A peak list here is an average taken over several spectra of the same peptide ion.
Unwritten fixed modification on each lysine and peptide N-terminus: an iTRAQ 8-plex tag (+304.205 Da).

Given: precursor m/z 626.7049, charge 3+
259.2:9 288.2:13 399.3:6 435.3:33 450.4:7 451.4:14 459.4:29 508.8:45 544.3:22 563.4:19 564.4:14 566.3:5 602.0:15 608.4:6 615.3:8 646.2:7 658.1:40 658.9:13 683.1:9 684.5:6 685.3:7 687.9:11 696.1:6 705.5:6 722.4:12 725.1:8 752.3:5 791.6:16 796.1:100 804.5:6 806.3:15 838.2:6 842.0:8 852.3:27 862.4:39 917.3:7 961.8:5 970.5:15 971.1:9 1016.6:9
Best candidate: ASLEVLVADLQFLR
Confidence in the match: high
Close rivals: none close
Modified residues: only the fixed ones
Formula: C79[13C]7H144N21[15N]O24
Monoisotopic mass: 1877.0929 Da
Share of listed intensity explained: 65%
Bonds covered: 10 of 13
Order not fixed by the main ion series: S2-E4, L13-R14
Peak labels: 288.2: y2; 435.3: y3; 459.4: b6^2; 508.8: b7^2; 544.3: b8^2; 563.4: y4; 602.0: b9^2; 658.1: b10^2; 705.5: b4; 722.4: b11^2; 752.3: y13^2; 791.6: y6; 796.1: b12^2; 804.5: b5; 862.4: y7; 961.8: y8; 1016.6: b7

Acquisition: The sample was prepared from Arabidopsis thaliana. The peptide ions were fragmented by CID. MS2 resolution: low (0.5 m/z tolerance).